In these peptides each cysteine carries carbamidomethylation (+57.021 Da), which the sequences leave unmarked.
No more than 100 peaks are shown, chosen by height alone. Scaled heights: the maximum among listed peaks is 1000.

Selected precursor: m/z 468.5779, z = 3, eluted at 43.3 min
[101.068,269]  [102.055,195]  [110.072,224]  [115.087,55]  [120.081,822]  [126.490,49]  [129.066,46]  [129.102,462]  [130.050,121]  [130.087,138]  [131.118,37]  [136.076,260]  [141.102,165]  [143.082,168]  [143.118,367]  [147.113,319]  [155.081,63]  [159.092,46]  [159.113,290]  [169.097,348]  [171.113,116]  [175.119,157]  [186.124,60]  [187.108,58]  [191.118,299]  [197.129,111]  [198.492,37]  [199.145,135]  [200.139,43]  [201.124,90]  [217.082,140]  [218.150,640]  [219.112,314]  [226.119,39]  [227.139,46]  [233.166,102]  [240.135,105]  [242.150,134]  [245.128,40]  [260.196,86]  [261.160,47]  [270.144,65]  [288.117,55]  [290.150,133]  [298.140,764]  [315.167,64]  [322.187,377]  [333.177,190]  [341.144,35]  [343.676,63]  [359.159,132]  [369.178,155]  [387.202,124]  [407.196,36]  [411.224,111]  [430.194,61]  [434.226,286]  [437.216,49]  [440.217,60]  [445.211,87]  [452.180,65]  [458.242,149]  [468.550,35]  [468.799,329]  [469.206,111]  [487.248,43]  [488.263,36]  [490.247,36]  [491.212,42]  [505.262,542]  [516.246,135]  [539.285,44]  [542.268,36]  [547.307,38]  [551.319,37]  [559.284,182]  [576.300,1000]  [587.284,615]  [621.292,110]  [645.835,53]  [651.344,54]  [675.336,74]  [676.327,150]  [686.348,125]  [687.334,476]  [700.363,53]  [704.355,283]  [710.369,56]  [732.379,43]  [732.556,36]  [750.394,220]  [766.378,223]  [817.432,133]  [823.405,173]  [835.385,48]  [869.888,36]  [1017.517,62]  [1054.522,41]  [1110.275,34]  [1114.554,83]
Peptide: FAAPAEIQAATDAK [99%]
PTMs: none | Formula: C62H98N16O21 | Calculated monoisotopic mass: 1402.7092 Da | Precursor mass error: +1.9 ppm | Cleavages seen: 12 of 13 | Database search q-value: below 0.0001 | Measured neutral mass: 1402.712 Da | Order not shown by the fragments: F1-A2
Labelled peaks:
147.113: y(1)
218.150: y(2)
333.177: y(3)
434.226: y(4)
505.262: y(5)
576.300: y(6)
704.355: y(7)
817.432: y(8)
1017.517: y(10)
219.112: b(2)
290.150: b(3)
387.202: b(4)
458.242: b(5)
587.284: b(6)
700.363: b(7)
129.102: y(1)-H2O
130.087: y(1)-NH3
200.139: y(2)-H2O
201.124: y(2)-NH3
315.167: y(3)-H2O
487.248: y(5)-H2O
686.348: y(7)-H2O
687.334: y(7)-NH3
343.676: y(7)-H2O++
1054.522: b(11)-NH3
191.118: a(2)
559.284: a(6)
115.087: int. AA-CO
141.102: int. AP-CO
143.082: int. AA
169.097: int. AP
217.082: int. TD
240.135: int. AAP
242.150: int. IQ
288.117: int. ATD
298.140: int. PAE
359.159: int. AATD
369.178: int. APAE
411.224: int. PAEI
539.285: int. PAEIQ
102.055: Imm-E
120.081: Imm-F

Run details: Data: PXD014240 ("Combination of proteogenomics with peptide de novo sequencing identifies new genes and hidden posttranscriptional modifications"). The material is from Sordaria macrospora. Recorded for this sample: strain: R19027 (wild type); genotype: wild type; genome: PRJNA391581; material: mycelium; time: 7 days; medium: BMM liquid medium; method: trypsin digestion, pH 8. Protease for the digest: trypsin.